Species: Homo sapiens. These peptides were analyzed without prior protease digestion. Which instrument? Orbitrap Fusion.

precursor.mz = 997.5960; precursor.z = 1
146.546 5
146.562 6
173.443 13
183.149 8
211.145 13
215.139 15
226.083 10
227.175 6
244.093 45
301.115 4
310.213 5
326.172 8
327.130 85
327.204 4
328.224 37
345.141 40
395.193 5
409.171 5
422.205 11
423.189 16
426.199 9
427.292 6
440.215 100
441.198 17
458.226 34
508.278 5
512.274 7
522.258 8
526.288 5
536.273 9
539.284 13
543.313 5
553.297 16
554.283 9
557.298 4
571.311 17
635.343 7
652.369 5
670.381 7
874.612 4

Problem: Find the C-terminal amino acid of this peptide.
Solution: V, valine.

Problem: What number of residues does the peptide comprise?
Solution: Peptide length = 9 residues.

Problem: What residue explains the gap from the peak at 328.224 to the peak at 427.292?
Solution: The residue matching the gap of 99.068 is valine (V), residue mass 99.068.

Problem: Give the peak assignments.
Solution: {"328.224": "y3 +PLV", "427.292": "y4 +V", "244.093": "b2 +NE", "345.141": "b3 +T", "458.226": "b4 +I", "571.311": "b5 +L", "670.381": "b6 +V", "310.213": "y3-H2O", "440.215": "b4-H2O", "441.198": "b4-NH3", "553.297": "b5-H2O", "554.283": "b5-NH3", "652.369": "b6-H2O", "543.313": "a5", "183.149": "int. PL-CO", "211.145": "int. PL", "215.139": "int. TI", "227.175": "int. IL"}

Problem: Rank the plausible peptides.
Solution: NETILVPLV - 0.99

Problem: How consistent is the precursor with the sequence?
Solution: By calculation the m/z is 997.5928, which means an error of +3.2 ppm.